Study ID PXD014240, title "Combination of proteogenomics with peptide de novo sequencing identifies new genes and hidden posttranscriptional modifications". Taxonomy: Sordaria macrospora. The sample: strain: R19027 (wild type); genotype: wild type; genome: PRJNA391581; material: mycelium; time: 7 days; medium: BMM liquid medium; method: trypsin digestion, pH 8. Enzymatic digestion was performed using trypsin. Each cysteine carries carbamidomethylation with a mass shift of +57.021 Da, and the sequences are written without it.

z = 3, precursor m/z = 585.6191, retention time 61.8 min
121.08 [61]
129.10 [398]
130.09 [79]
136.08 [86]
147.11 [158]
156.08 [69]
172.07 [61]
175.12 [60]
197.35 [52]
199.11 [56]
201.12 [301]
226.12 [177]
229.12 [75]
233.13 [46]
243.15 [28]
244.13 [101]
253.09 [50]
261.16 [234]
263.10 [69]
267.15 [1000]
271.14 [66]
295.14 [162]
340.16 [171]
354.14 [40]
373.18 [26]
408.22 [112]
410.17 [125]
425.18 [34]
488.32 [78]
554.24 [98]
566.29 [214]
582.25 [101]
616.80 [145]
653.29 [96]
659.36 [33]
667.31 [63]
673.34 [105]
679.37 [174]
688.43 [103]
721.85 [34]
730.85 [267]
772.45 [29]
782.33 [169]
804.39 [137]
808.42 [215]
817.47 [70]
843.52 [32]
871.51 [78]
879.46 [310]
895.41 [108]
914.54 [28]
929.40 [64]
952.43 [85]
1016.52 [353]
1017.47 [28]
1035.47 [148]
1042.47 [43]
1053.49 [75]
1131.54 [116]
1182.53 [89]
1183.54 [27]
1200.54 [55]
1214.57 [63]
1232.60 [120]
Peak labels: y1 = 147.11, y2 = 261.16, y3 = 408.22, y5 = 566.29, y6 = 679.37, y7 = 808.42, y8 = 879.46, y9 = 1016.52, y10 = 1131.54, y11 = 1232.60, y11²⁺ = 616.80, y12²⁺ = 673.34, y13²⁺ = 730.85, y14²⁺ = 804.39, b2 = 295.14, b3 = 410.17, y1-H2O = 129.10, y1-NH3 = 130.09, y2-H2O = 243.15, y2-NH3 = 244.13, y11-H2O = 1214.57, y13-H2O²⁺ = 721.85, a2 = 267.15, int(DI-CO) = 201.12, int(DI) = 229.12, int(DH) = 253.09, int(FD) = 263.10, int(TDH) = 354.14, int(TDHA) = 425.18
What it could be:
1. FFDITDHAELGTFNK (confidence 0.99)
Modified residues: none
Precursor error: +2.5 ppm
Backbone bonds with an ion: 13 of 14
Species: Sordaria macrospora
Order not fixed by the main ion series: G11-T12